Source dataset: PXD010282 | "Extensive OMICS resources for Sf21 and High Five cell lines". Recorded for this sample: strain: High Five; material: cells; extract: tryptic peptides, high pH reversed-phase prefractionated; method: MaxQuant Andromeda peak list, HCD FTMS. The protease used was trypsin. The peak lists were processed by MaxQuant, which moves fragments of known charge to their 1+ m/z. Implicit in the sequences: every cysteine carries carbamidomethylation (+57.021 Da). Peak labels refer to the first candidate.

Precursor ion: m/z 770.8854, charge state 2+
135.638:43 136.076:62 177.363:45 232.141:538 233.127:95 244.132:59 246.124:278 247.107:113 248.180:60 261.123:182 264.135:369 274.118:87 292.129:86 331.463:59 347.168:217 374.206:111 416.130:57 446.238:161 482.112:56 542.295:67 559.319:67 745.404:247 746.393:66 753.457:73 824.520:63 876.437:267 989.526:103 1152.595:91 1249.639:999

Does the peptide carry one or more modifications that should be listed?
Yes (deamidation on N10).

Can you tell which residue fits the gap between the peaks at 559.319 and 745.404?
With a residue mass of 186.079, tryptophan (W) matches the gap of 186.085.

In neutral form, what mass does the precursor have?
1539.756 Da, the result of (m/z minus 1.00728) times 2.

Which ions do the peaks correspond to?
136.076 = imm Y; 232.141 = y2; 233.127 = int. YP-CO; 261.123 = int. YP; 264.135 = a2; 274.118 = b2-H2O; 292.129 = b2; 347.168 = y3; 374.206 = int. PYL; 446.238 = y4; 542.295 = y5-NH3; 559.319 = y5; 745.404 = y6; 876.437 = y7; 989.526 = y8; 1152.595 = y9; 1249.639 = y10

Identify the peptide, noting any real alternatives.
  QYPYLMWIVN[+0.9840]GR (prob. 99%)

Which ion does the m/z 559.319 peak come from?
At m/z 559.319 the ion is y5, which denotes the last 5 residues (IVNGR), charge 1+.

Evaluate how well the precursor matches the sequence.
Computed m/z 770.8845, giving +1.2 ppm error.

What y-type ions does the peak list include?
y2, y3, y4, y5, y6, y7, y8, y9 and y10.

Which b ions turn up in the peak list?
b2.